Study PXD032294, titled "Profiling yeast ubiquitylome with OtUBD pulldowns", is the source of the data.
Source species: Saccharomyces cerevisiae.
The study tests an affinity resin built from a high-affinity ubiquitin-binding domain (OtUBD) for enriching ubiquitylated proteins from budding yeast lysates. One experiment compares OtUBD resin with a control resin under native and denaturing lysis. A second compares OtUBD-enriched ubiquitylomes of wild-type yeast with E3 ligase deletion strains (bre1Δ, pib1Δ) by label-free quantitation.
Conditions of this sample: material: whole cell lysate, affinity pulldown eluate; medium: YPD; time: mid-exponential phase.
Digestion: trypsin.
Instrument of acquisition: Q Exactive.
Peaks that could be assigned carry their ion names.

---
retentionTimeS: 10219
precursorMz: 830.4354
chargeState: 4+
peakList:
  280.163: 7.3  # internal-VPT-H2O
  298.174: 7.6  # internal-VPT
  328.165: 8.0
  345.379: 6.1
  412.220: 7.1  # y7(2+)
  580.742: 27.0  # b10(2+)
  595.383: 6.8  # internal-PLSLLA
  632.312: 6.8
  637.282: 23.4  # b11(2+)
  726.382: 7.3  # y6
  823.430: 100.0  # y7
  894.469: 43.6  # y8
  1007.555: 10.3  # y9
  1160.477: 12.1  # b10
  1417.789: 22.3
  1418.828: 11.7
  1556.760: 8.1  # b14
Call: IM[Oxidation]GHYENANNLLAVPTFPLSLLAPPTSFFK
Match confidence: 90%
Mods: oxidation on M2 | Molecular formula: C156H236N36O42S | Monoisotopic mass: 3317.7159 Da | Bonds covered: 7 of 29 | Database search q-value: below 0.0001 | From protein: Sec sixty-one protein homolog (SSH1, P38353) | Location: 329-358 | Species: Saccharomyces cerevisiae | Order taken from the database: I1-N10, L12-V14, P15-L21, P25-K30